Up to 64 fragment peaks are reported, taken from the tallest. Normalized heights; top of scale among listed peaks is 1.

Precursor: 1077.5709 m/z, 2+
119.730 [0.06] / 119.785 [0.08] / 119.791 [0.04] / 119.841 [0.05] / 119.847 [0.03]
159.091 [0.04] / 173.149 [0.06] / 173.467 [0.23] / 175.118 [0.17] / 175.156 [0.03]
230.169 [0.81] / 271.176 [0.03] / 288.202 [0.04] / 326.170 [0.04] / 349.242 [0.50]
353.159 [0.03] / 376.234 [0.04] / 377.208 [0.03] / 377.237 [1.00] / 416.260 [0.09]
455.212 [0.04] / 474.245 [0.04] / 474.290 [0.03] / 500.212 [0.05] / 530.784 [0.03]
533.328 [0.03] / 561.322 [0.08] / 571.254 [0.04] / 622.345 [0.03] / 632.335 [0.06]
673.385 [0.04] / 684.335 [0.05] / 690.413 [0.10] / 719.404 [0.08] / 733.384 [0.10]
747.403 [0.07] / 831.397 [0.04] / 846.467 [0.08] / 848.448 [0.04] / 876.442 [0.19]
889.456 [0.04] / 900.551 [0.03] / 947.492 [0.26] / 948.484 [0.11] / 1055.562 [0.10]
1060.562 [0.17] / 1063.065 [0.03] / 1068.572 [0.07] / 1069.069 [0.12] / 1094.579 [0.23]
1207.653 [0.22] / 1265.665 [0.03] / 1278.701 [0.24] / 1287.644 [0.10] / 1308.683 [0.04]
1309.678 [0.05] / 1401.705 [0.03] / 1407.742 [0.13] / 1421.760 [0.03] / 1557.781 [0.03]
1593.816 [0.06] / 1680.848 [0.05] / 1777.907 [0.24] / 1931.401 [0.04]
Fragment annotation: 175.118 = y1; 288.202 = y2; 416.260 = y3; 632.335 = y5; 733.384 = y6; 846.467 = y7; 1094.579 = y9; 1278.701 = y11; 1407.742 = y12; 1593.816 = y13; 1680.848 = y14; 1777.907 = y15; 889.456 = y15 2+; 377.237 = b1; 474.290 = b2; 561.322 = b3; 747.403 = b4; 876.442 = b5; 1060.562 = b7; 1308.683 = b9; 1421.760 = b10; 271.176 = y2-NH3; 349.242 = a1; 533.328 = a3; 719.404 = a4; 848.448 = a5; 1068.572 = precursor-H2O 2+; 500.212 = int(PSWE); 571.254 = int(PSWEA); 684.335 = int(PSWEAL); 159.091 = immonium W; 230.169 = cleaved tag; 1069.069 = precursor-H2O 2+ isotope; 1309.678 = b9 isotope
Best match: [TMT6plex]-FPSWEALFTLTSEQLR [very high]
Error: -4.1 ppm
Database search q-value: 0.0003
From protein: Small ribosomal subunit protein mS41 (CTHT_0061600, G0SFC9)
Protein positions: 79-94

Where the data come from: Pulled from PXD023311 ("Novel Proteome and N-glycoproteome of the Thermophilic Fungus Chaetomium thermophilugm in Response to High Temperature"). The sample under study is from Thermochaetoides thermophila. Conditions of this sample: strain: CGMCC 3.17990; material: mycelium; medium: CCM medium; time: 3 days growth; temperature: 30, 50 and 55 °C mixed in one TMT set; fraction: 7. The protease used was trypsin. The instrument in this experiment was Q Exactive Plus; ions were fragmented by HCD.